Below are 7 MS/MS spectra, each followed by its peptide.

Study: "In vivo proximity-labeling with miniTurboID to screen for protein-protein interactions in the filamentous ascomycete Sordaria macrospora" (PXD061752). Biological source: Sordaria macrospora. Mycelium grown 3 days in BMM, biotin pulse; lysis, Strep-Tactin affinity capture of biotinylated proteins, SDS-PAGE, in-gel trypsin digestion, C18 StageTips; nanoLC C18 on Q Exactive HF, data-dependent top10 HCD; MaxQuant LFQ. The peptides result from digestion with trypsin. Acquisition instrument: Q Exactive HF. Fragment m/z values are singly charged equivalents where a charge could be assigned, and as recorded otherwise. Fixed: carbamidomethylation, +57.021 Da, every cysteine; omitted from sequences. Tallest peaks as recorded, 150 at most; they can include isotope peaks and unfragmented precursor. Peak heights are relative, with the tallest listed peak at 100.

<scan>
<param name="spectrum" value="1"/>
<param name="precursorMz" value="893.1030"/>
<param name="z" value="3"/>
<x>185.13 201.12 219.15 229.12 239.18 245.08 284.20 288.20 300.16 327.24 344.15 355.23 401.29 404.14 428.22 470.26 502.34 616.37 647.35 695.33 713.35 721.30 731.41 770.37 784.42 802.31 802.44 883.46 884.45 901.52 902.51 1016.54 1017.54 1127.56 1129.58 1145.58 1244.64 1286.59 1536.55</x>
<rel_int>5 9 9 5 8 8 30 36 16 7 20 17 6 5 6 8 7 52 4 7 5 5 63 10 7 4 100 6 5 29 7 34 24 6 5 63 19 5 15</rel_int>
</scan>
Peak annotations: int(AL) 185.13, int(IS) 201.12, int(VE) 229.12, int(ED) 245.08, b3 284.20, y2 288.20, int(LAD) 300.16, a4 327.24, int(VED) 344.15, b4 355.23, y3 401.29, int(SDSN) 404.14, b5 470.26, y4 502.34, y5 616.37, b8-H2O 695.33, b8 713.35, y6 731.41, b9 770.37, y7 802.44, b10 883.46, y8 901.52, y9 1016.54, y10-H2O 1127.56, y10 1145.58, y11 1244.64, b14 1286.59
ID: VALADAGDGISDSNFVEDVADNTILR
Confidence: 99%
Cleavages seen: 17 of 25
Neutral mass: 2676.287 Da

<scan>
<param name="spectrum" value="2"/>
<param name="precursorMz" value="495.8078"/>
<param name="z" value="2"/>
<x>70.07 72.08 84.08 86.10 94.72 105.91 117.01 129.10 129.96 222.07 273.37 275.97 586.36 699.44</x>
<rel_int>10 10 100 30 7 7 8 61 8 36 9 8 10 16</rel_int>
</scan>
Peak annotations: V immonium 72.08, K-NH3 immonium 84.08, L/I immonium 86.10, y5 586.36, y6 699.44
ID: KYIIQVAR
Confidence: 90%
Cleavages seen: 2 of 7
Neutral mass: 989.601 Da

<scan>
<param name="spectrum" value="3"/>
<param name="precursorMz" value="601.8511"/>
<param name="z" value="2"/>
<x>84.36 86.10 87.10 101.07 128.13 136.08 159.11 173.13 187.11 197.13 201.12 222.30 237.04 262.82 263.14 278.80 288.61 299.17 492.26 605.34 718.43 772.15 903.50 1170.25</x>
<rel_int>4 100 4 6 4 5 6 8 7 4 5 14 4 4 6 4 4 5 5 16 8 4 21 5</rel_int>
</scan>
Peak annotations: L/I immonium 86.10, L/I immonium M+1 87.10, Q immonium 101.07, a2 159.11, int(SI-CO) 173.13, b2 187.11, int(SI) 201.12, int(IGQ) 299.17, y4 492.26, y5 605.34, y6 718.43, y8 903.50
ID: VSIGQIIMSVR
Confidence: 99%
Cleavages seen: 5 of 10
Neutral mass: 1201.688 Da

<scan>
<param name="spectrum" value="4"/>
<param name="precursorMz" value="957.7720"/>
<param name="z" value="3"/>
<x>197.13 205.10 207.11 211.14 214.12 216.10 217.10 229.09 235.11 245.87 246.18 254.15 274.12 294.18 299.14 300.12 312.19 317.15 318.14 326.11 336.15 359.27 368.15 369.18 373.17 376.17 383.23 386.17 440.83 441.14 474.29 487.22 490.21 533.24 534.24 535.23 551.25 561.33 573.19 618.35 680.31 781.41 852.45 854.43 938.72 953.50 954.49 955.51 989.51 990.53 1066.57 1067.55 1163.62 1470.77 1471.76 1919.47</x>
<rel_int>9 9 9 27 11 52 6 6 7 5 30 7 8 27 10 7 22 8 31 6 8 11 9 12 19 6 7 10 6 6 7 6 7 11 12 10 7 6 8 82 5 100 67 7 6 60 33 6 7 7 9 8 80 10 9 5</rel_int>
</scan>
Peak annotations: int(FG) 205.10, int(SF-CO) 207.11, int(PL) 211.14, b2 216.10, int(SF-H2O) 217.10, int(GGN) 229.09, int(SF) 235.11, y2 246.18, int(PLT-H2O) 294.18, b3-H2O 299.14, b3-NH3 300.12, int(PLT) 312.19, b3 317.15, int(TSF-H2O) 318.14, int(TSF) 336.15, y3 359.27, int(GSDL) 373.17, int(PLTA) 383.23, b4-H2O 386.17, y4 474.29, b5-H2O 533.24, b5 551.25, y5 561.33, y6 618.35, b6-H2O 680.31, y7 781.41, y8 852.45, y9 953.50, y10 1066.57, y11 1163.62
ID: SQTSFFGSFFGGGGNDDPLTAYGSDLVK
Confidence: 90%
Cleavages seen: 13 of 27
Neutral mass: 2870.294 Da

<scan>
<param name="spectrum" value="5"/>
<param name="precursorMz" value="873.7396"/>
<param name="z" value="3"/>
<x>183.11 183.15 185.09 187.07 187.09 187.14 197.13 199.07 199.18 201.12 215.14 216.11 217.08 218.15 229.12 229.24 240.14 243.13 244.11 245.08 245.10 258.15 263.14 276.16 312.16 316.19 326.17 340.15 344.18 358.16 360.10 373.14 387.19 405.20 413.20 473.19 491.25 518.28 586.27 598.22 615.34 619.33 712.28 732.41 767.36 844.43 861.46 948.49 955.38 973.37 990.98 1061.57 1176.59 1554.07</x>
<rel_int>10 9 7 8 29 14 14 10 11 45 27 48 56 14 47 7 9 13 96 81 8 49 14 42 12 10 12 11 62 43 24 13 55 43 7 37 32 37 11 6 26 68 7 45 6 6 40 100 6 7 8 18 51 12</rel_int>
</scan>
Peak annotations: int(LS-H2O) 183.11, int(EG) 187.07, int(LT-CO) 187.14, int(LT-H2O) 197.13, int(SE-H2O) 199.07, int(LS) 201.12, int(LT) 215.14, a2 216.11, int(SE) 217.08, int(DL) 229.12, int(EL) 243.13, b2 244.11, int(DE) 245.08, y2-H2O 258.15, y2 276.16, int(ELT-H2O) 326.17, int(EDL-H2O) 340.15, int(ELT) 344.18, int(EDL) 358.16, int(DED) 360.10, b3 373.14, y3-H2O 387.19, y3 405.20, int(DEDL) 473.19, y4 518.28, b6-H2O 598.22, y5 619.33, y6 732.41, y13^2 767.36, y7-NH3 844.43, y7 861.46, y8 948.49, b9-H2O 955.38, b9 973.37, y9 1061.57, y10 1176.59
ID: GWEGADEDLIDELDLSELTLEEK
Confidence: 90%
Cleavages seen: 13 of 22
Neutral mass: 2618.197 Da

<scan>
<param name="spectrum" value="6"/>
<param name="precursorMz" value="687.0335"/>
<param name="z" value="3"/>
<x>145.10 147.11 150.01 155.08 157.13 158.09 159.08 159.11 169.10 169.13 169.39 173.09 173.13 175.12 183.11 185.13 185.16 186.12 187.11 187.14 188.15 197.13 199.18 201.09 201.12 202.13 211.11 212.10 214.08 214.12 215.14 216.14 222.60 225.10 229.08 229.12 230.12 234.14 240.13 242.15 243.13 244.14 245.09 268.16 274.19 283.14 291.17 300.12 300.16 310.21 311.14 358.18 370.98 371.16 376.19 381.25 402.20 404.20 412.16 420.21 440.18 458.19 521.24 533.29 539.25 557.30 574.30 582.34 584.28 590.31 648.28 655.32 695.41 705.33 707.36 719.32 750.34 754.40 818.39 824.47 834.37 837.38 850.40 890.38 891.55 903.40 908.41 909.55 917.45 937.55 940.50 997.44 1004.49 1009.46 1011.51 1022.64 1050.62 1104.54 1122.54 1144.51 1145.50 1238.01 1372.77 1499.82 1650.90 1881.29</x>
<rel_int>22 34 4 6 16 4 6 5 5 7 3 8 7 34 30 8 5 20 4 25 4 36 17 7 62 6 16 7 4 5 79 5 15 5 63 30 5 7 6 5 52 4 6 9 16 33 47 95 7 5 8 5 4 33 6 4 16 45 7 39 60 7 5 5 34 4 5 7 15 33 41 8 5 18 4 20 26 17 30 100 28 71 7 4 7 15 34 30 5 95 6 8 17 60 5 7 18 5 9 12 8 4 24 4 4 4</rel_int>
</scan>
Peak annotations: y1 147.11, a2 215.14, a2 M+1 216.14, y2 234.14, b2 243.13, b2 M+1 244.14, int(PVA) 268.16, y3 291.17, int(GIE) 300.16, int(PVAI) 381.25, y4-H2O 402.20, y4 420.21, y5 533.29, b5 557.30, y6 590.31, y7 750.34, b8 824.47, y8 837.38, y9 908.41, a9 909.55, b9 937.55, y10 1009.46, a10 1022.64, b10 1050.62, y11-H2O 1104.54, y11 1122.54
ID: IEASRPVAILTASCGIEGSK
Confidence: 99%
Cleavages seen: 14 of 19
Neutral mass: 2058.079 Da

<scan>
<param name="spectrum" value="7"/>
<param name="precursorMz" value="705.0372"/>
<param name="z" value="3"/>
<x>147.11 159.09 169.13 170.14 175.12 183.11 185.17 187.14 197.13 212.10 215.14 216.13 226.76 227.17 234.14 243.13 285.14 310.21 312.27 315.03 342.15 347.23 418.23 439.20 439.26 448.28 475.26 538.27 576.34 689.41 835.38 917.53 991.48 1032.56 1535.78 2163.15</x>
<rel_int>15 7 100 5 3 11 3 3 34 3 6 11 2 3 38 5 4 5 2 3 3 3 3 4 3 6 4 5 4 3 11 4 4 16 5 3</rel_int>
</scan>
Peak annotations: y1 147.11, y2-H2O 216.13, y2 234.14, int(PVI) 310.21, b3-NH3 342.15, y3 347.23, b4-NH3 439.20, int(PVIE) 439.26, y4 448.28, b5-NH3 538.27, y5 576.34, y8 917.53, y9 1032.56
ID: QVMPVIEFHDDLLQTISK
Confidence: 90%
Cleavages seen: 7 of 17
Neutral mass: 2112.090 Da